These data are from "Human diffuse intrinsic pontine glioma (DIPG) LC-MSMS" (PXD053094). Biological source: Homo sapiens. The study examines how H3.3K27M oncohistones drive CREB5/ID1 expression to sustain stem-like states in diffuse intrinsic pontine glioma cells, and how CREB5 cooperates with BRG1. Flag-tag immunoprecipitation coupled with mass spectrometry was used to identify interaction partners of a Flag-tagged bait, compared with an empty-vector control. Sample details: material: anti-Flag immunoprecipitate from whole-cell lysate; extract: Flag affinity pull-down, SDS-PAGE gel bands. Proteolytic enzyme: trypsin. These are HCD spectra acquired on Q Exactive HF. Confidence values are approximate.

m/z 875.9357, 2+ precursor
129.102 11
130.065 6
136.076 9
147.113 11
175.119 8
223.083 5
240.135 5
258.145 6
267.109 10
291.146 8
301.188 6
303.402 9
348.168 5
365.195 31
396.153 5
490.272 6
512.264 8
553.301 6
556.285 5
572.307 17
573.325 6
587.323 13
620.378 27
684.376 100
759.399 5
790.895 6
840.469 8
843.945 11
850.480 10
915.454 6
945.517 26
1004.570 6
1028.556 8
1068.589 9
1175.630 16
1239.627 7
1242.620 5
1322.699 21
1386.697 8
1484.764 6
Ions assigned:
147.113 → y1 +K
915.454 → y7
1242.620 → y10 +DLV
1484.764 → y12 +EI
267.109 → b2 +HE
396.153 → b3 +E
129.102 → y1-H2O
136.076 → Y immonium
Peptide call: HEEIDLVSLEEFYK
Confidence: 0.90
Mods: none | Calculated mass: 1749.8461 Da | Error: +6.1 ppm | Share of listed intensity explained: 13% | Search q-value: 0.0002 | From protein: THO complex subunit 5 (THOC5, Q13769) | Location: 154-167 | Species: Homo sapiens